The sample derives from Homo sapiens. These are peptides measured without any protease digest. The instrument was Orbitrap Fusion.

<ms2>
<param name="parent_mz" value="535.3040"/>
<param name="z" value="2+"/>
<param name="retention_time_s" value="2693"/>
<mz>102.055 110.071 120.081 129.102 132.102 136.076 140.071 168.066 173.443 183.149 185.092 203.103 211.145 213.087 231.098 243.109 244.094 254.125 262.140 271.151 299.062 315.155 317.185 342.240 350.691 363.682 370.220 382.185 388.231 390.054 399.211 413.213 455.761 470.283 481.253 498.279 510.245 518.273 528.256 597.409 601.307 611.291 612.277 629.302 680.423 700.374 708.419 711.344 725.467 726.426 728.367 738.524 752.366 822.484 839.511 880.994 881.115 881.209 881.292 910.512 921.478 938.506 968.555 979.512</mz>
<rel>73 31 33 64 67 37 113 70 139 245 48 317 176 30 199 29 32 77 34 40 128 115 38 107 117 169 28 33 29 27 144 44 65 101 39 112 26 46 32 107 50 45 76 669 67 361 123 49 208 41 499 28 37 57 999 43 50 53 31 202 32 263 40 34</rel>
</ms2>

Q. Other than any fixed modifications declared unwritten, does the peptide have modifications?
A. No modification to report.

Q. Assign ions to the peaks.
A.
  102.055 imm E
  132.102 y_1
  183.149 PL-CO internal
  203.103 a_2
  211.145 PL internal
  213.087 b_2-H2O
  231.098 b_2
  243.109 NQ internal
  244.094 EN internal
  315.155 b_5^2+
  342.240 y_3
  399.211 NQR internal
  413.213 b_7^2+
  498.279 NQRV internal
  528.256 ENQR internal
  597.409 y_5
  601.307 a_5
  611.291 b_5-H2O
  612.277 b_5-NH3
  629.302 b_5
  700.374 a_6
  711.344 b_6-NH3
  725.467 y_6
  728.367 b_6
  822.484 y_7-NH3
  839.511 y_7
  910.512 a_8
  921.478 b_8-NH3
  938.506 b_8
  968.555 y_8

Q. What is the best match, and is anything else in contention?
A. TENQRVPLI
Assignment confidence: 0.99
Close rivals: nothing close

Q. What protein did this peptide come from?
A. Rho GTPase-activating protein 23 (ARHGAP23, Q9P227), residues 914 to 922.

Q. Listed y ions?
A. y1, y3, y5, y6, y7 and y8.